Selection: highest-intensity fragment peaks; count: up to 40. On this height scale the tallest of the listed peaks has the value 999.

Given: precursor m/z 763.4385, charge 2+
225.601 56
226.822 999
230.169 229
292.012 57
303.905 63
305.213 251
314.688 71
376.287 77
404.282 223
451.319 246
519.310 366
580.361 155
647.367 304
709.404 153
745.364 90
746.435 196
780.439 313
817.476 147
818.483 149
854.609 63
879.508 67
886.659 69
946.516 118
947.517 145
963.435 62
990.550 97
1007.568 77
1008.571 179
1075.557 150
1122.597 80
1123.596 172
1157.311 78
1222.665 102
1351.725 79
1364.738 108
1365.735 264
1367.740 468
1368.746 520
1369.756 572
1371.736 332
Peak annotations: 451.319 = y1, 580.361 = y2, 709.404 = y3, 780.439 = y4, 879.508 = y5, 1007.568 = y6, 1122.597 = y7, 404.282 = b1, 519.310 = b2, 647.367 = b3, 746.435 = b4, 817.476 = b5, 946.516 = b6, 1075.557 = b7, 990.550 = y6-NH3, 376.287 = a1, 305.213 = cleaved tag, 818.483 = b5+i
Candidates:
* [TMTpro]-VDQVAEEK[TMTpro] (0.99)
Precursor error: -1.3 ppm; Intensity explained: 40%; Backbone bonds with an ion: 7 of 7; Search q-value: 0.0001

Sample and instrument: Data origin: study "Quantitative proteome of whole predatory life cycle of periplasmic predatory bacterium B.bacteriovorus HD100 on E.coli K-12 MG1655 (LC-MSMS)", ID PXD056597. Species of origin: Bdellovibrio bacteriovorus HD100. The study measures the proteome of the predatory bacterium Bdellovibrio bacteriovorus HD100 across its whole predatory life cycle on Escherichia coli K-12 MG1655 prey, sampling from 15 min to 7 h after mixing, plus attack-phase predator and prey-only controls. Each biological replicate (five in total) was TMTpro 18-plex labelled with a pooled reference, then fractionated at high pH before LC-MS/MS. Experimental condition: strain: HD100 and K-12 MG1655; material: cell pellet; genotype: wild type; medium: Ca/HEPES buffer. Enzyme: trypsin. Spectra from Orbitrap Fusion Lumos.